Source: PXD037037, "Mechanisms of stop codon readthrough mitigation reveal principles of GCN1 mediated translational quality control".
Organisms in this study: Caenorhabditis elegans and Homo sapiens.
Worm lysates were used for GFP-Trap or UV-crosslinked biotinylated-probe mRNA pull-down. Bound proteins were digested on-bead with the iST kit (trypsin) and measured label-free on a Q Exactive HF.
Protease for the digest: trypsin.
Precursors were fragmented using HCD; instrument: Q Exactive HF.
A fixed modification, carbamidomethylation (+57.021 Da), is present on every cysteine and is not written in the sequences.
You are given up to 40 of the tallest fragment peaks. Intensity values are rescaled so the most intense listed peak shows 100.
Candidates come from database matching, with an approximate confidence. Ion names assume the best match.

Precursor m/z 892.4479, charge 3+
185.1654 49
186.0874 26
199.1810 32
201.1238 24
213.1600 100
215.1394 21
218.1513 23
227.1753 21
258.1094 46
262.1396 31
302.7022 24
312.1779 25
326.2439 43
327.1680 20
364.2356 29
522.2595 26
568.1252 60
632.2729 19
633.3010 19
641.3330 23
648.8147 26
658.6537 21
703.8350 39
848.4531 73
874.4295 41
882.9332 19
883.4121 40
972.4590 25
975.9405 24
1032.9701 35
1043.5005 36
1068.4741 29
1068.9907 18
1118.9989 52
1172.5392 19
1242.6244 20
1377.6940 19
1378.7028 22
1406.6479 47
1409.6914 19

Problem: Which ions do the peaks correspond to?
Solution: 185.1654 is a2, 186.0874 is int. AN, 199.1810 is int. LL-CO, 213.1600 is b2, 215.1394 is int. LT, 227.1753 is int. LL, 312.1779 is y2, 326.2439 is b3, 522.2595 is y9++, 703.8350 is y12++, 883.4121 is y16++, 972.4590 is y8, 975.9405 is y18++, 1032.9701 is y19++, 1043.5005 is y9, 1068.4741 is y20++, 1118.9989 is y21++, 1172.5392 is y10, 1406.6479 is y12

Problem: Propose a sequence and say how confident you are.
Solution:
  LVLLTANANGSTNPHEAFANQAEHR | 99%

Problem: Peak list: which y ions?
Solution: y2, y8, y9, y10, y12, y16, y18, y19, y20 and y21.